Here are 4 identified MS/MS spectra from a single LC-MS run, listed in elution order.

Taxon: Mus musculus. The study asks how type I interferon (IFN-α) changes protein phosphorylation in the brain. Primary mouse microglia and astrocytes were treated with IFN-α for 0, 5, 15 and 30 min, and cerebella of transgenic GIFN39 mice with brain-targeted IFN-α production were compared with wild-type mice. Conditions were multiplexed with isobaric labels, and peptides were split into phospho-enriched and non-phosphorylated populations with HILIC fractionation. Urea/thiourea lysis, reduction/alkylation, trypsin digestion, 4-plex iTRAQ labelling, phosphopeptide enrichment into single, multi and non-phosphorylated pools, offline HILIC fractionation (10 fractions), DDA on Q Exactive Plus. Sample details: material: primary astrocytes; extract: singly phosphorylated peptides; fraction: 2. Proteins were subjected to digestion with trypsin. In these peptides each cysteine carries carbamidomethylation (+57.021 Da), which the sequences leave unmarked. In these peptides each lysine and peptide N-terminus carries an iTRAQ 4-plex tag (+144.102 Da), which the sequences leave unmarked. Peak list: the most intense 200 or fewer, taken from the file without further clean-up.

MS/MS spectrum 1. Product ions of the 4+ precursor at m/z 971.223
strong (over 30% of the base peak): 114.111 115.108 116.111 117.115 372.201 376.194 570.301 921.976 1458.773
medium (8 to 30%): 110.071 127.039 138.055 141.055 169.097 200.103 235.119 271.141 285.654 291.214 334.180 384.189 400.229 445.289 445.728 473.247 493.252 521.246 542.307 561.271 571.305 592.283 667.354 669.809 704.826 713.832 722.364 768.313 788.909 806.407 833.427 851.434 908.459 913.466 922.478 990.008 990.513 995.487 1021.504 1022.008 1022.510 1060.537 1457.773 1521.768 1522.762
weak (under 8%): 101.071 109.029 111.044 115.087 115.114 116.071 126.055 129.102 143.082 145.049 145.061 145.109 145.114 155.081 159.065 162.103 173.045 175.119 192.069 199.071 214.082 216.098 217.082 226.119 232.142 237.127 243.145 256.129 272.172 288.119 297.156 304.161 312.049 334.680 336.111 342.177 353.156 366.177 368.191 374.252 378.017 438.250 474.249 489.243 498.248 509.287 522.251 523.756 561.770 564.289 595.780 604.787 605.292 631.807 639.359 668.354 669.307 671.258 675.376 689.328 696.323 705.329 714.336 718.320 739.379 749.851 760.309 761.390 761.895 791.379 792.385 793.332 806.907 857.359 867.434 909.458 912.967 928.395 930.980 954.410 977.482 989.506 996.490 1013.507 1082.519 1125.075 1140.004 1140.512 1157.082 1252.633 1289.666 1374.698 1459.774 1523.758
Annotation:
immonium Q: 101.071
immonium H: 110.071
reporter: 114.111
reporter: 115.108
reporter: 115.114
reporter: 116.111
reporter: 117.115
cleaved tag: 145.109
AAG internal: 200.103
GTG internal: 216.098
b(1): 232.142
PAS internal: 256.129
AAAG internal: 271.141
SEA internal: 288.119
y(1): 291.214
SQH internal: 353.156
y(2)-CH4SO: 374.252
b(3): 376.194
PASQ internal: 384.189
y(2): 438.250
y(3)-CH4SO: 445.289
b(4): 473.247
b(4) iso1: 474.249
y(3): 509.287
PASQH internal: 521.246
PASQH internal iso1: 522.251
a(5): 542.307
b(5): 570.301
b(5) iso1: 571.305
a(6): 639.359
b(6): 667.354
b(6) iso1: 668.354
y(5)-CH4SO: 675.376
y(5): 739.379
y(14)²⁺: 761.390
y(14)²⁺ iso1: 761.895
b(8)-H2O: 833.427
b(8): 851.434
y(6): 867.434
b(9): 908.459
b(9) iso1: 909.458
b(10)-H2O: 977.482
y(19)-CH4SO²⁺: 989.506
y(19)-CH4SO²⁺ iso1: 990.008
y(19)-CH4SO²⁺ iso2: 990.513
b(10): 995.487
b(10) iso1: 996.490
y(19)²⁺: 1021.504
y(19)²⁺ iso1: 1022.008
y(19)²⁺ iso2: 1022.510
b(11): 1082.519
y(11): 1252.633
y(14)-CH4SO: 1457.773
y(14)-CH4SO iso1: 1458.773
y(14)-CH4SO iso2: 1459.774
y(14): 1521.768
y(14) iso1: 1522.762
y(14) iso2: 1523.758
Call: SSGPPPPSGSSGSEAAAGAAAPASQHPATGTGAVQTEAM[Oxidation]K via the M+2 peak
Posterior probability: 90%
Other possibilities: none
Modifications: oxidation on M39
Stretches of unproven order: S2-G3, P7-S8, G12-A21, P22-H26, P27-T29, G30-V34, T36-E37

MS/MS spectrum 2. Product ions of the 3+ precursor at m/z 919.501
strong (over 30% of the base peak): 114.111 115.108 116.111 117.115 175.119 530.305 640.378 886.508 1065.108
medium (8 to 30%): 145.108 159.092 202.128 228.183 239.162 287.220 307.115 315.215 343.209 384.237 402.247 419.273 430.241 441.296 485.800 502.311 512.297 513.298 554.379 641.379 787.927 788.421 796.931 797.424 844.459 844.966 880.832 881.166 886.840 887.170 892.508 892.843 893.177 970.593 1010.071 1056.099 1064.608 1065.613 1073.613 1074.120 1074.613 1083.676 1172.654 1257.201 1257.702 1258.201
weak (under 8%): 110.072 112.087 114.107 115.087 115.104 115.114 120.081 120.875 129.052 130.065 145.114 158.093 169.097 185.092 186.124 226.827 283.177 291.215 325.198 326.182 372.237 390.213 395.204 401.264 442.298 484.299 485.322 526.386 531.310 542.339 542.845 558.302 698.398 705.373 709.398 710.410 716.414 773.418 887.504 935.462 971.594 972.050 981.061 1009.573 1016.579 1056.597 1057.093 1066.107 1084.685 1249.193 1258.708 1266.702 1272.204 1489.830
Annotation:
immonium R-NH3: 112.087
reporter: 114.107
reporter: 114.111
reporter: 115.104
reporter: 115.108
reporter: 115.114
reporter: 116.111
reporter: 117.115
cleaved tag: 145.108
y(1)-NH3: 158.093
PA internal: 169.097
y(1): 175.119
PS internal: 185.092
b(1): 202.128
a(2): 287.220
b(2): 315.215
y(3)-H2O: 325.198
y(3)-NH3: 326.182
y(3): 343.209
b(3)-H2O: 384.237
b(3): 402.247
y(4): 430.241
PAK internal: 441.296
PAK internal iso1: 442.298
b(7)²⁺: 485.800
a(4): 502.311
b(4)-H2O: 512.297
b(4)-H2O iso1: 513.298
b(4): 530.305
b(4) iso1: 531.310
b(8)²⁺: 542.339
b(8)²⁺ iso1: 542.845
PAKL internal: 554.379
y(6): 640.378
y(6) iso1: 641.379
b(6): 698.398
y(7)-H3PO4: 709.398
y(15)-H3PO4²⁺: 787.927
y(15)-H3PO4²⁺ iso1: 788.421
y(16)-H3PO4²⁺: 844.459
y(16)-H3PO4²⁺ iso1: 844.966
precursor-H3PO4³⁺: 886.508
precursor-H3PO4³⁺ iso1: 886.840
precursor-H3PO4³⁺ iso2: 887.170
precursor-H3PO4³⁺ iso3: 887.504
b(7): 970.593
b(7) iso1: 971.594
b(17)-H3PO4²⁺: 1009.573
b(17)-H3PO4²⁺ iso1: 1010.071
y(19)-H3PO4²⁺: 1064.608
y(19)-H3PO4²⁺ iso1: 1065.108
y(19)-H3PO4²⁺ iso2: 1065.613
y(19)-H3PO4²⁺ iso3: 1066.107
b(8): 1083.676
b(8) iso1: 1084.685
Call: GLSQPAKLPSPAQTQRS[Phospho]PLSPAR via the M+1 peak
Posterior probability: 95%
Other possibilities: none
Modifications: phosphorylation on S17
Protein: MICAL-like protein 2 (Micall2, Q3TN34)
Stretches of unproven order: P5-A6, P9-S17, P18-L19, P21-A22

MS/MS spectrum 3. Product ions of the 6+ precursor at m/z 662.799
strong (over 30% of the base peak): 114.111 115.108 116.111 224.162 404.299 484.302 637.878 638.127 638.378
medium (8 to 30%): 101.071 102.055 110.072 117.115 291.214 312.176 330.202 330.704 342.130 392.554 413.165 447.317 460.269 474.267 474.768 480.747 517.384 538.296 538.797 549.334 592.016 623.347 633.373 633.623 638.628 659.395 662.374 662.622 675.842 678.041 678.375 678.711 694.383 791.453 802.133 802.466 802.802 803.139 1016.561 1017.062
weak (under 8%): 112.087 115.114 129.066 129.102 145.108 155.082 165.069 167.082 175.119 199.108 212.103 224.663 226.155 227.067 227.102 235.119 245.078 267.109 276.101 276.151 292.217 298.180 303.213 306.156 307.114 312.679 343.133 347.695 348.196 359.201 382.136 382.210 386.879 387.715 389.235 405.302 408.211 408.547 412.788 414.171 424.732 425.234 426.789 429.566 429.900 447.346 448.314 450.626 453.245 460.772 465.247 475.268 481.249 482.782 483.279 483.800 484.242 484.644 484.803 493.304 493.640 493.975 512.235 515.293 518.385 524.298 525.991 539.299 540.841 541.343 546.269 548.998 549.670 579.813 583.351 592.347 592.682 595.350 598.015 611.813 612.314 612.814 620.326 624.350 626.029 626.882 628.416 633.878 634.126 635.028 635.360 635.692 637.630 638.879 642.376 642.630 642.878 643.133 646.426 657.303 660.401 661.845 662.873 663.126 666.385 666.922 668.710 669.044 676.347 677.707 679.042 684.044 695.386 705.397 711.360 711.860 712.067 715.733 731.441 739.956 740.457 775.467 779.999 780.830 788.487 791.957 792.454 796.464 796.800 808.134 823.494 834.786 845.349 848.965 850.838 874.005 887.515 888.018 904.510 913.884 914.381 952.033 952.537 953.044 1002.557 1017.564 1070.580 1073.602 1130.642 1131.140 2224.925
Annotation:
immonium Q: 101.071
immonium E: 102.055
immonium H: 110.072
immonium R-NH3: 112.087
reporter: 114.111
reporter: 115.108
reporter: 115.114
reporter: 116.111
reporter: 117.115
cleaved tag: 145.108
y(1): 175.119
y(2)²⁺: 224.162
y(2)²⁺ iso1: 224.663
b(1): 276.151
PHA internal: 306.156
b(4)²⁺: 312.176
b(4)²⁺ iso1: 312.679
y(4)²⁺: 330.202
y(4)²⁺ iso1: 330.704
PED internal: 342.130
PED internal iso1: 343.133
b(5)²⁺: 347.695
b(5)²⁺ iso1: 348.196
HED internal: 382.136
PGVQ internal: 382.210
y(5)²⁺: 387.715
b(2): 389.235
PEDA internal: 413.165
PEDA internal iso1: 414.171
b(7)²⁺: 424.732
b(7)²⁺ iso1: 425.234
y(2): 447.317
b(8)²⁺: 474.267
b(8)²⁺ iso1: 474.768
b(8)²⁺ iso2: 475.268
y(7)²⁺: 480.747
y(7)²⁺ iso1: 481.249
PEDAV internal: 512.235
b(9)²⁺: 538.296
b(9)²⁺ iso1: 538.797
b(9)²⁺ iso2: 539.299
a(4): 595.350
b(10)²⁺: 611.813
b(10)²⁺ iso1: 612.314
b(10)²⁺ iso2: 612.814
b(4): 623.347
b(4) iso1: 624.350
y(4)-NH3: 642.376
PGVQM[Oxidation]Q internal: 657.303
y(4): 659.395
y(4) iso1: 660.401
a(5): 666.385
b(11)²⁺: 675.842
b(11)²⁺ iso1: 676.347
b(5): 694.383
b(5) iso1: 695.386
b(12)²⁺: 711.360
b(12)²⁺ iso1: 711.860
y(13)-H3PO4²⁺: 780.830
y(14)-H3PO4²⁺: 845.349
y(15)-H3PO4²⁺: 913.884
y(15)-H3PO4²⁺ iso1: 914.381
Call: MLPHAPGVQM[Oxidation]QAIPEDAVHEDS[Phospho]GDEDGEDPDKR via the M+2 peak
Posterior probability: 99%
Other possibilities: none
Modifications: oxidation on M10 and phosphorylation on S22
Protein: Histone deacetylase 2 (Hdac2, P70288)
Stretches of unproven order: P3-H4, P6-G7, I13-D26, G27-E28, P30-D31

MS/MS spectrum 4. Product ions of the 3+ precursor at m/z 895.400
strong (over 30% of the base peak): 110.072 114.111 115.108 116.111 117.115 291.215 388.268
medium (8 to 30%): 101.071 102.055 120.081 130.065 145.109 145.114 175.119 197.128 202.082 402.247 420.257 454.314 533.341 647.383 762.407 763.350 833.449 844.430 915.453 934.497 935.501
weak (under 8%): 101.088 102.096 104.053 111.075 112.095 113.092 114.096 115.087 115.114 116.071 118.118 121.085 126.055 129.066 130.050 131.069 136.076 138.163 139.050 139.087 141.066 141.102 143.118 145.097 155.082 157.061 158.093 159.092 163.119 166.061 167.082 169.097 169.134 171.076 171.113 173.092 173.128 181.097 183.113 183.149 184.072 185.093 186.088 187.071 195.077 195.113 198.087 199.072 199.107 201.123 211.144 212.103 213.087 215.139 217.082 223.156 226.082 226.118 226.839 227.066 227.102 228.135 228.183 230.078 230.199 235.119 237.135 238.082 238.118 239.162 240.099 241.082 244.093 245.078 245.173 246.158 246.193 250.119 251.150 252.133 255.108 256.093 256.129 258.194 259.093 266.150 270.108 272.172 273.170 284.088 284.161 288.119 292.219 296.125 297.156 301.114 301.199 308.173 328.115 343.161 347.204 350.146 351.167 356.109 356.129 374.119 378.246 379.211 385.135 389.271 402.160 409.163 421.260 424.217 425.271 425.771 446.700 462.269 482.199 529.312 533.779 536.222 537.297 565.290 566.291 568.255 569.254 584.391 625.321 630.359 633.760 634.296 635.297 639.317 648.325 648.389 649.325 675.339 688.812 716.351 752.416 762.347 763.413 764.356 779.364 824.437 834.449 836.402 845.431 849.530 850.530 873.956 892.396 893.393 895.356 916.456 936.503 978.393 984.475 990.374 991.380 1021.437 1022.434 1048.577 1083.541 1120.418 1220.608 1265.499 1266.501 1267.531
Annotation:
immonium E: 102.055
reporter: 114.111
reporter: 115.108
reporter: 115.114
reporter: 116.111
reporter: 117.115
reporter iso1: 118.118
immonium Y: 136.076
cleaved tag: 145.109
immonium W: 159.092
TAD-H2O internal: 270.108
TAD internal: 288.119
y(1): 291.215
y(1) iso1: 292.219
DAN internal: 301.114
b(1): 308.173
DNL internal: 343.161
DEE-H2O internal: 356.109
DEE internal: 374.119
b(2): 379.211
TADN internal: 402.160
y(2)-H2O: 402.247
y(2): 420.257
y(2) iso1: 421.260
y(3): 533.341
a(3): 537.297
b(3): 565.290
b(3) iso1: 566.291
y(4)-NH3: 630.359
y(4): 647.383
b(4)-H3PO4: 648.325
y(4) iso1: 648.389
b(4)-H3PO4 iso1: 649.325
y(5): 762.407
b(5)-H3PO4: 763.350
y(5) iso1: 763.413
b(5)-H3PO4 iso1: 764.356
y(6): 833.449
y(6) iso1: 834.449
b(6)-H3PO4: 892.396
b(6)-H3PO4 iso1: 893.393
y(7): 934.497
y(7) iso1: 935.501
y(7) iso2: 936.503
b(6): 990.374
b(6) iso1: 991.380
b(7)-H3PO4: 1021.437
b(7)-H3PO4 iso1: 1022.434
b(9)-H3PO4: 1265.499
b(9)-H3PO4 iso1: 1266.501
Call: YAWT[Phospho]DEEEDANSLTADNLEK via the M+2 peak
Posterior probability: 90%
Other possibilities: YAWT[Phospho]DEEEDAN[Deamidated]SLTADNLEK via the M+1 peak - 5%
The extra dalton could be deamidation or an isotope peak.
Modifications: phosphorylation on T4
Protein: Centrosomal protein of 131 kDa (Cep131, Q62036)
Stretches of unproven order: T4-E6, E7-L13